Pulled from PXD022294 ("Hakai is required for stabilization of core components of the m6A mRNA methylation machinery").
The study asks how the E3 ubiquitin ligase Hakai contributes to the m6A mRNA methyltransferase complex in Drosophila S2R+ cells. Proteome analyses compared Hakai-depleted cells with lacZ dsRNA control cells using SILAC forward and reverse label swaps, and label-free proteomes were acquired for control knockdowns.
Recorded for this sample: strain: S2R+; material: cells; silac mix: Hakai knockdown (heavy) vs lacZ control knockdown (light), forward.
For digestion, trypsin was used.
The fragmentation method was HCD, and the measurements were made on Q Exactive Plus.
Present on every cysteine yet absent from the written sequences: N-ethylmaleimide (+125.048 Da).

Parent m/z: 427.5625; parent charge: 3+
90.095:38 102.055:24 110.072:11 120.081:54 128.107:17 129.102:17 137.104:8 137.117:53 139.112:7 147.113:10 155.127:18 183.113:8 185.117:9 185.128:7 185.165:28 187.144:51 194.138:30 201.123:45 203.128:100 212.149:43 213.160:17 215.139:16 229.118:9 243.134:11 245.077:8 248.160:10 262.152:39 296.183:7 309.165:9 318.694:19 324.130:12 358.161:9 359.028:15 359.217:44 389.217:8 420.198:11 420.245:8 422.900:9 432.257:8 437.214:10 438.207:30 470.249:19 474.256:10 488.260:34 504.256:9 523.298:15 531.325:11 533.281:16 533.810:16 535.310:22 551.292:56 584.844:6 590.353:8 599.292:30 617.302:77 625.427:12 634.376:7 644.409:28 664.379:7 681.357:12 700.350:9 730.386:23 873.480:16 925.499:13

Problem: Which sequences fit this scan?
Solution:
  GK(+8.01)DEILEEFGK(+8.01) (0.99)

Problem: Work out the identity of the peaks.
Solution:
imm E	102.055
imm F	120.081
y1-H2O	137.117
y1	155.127
b2	194.138
y2	212.149
b3	309.165
internal-DEI	358.161
y3	359.217
b4-H2O	420.198
b4	438.207
y4-H2O	470.249
y4	488.260
a5	523.298
b5-H2O	533.281
b5	551.292
y5-H2O	599.292
y5	617.302
b6	664.379
y6	730.386

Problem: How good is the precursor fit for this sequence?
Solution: The calculated m/z comes out at 427.5616, for an error of +2.0 ppm.

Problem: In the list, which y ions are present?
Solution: y1, y2, y3, y4, y5 and y6.

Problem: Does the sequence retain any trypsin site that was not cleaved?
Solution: No site was missed.

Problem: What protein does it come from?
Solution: AT04629p (CG17838-RE, C6SV30), residues 327 to 337 (other genes whose proteins hold it: 1).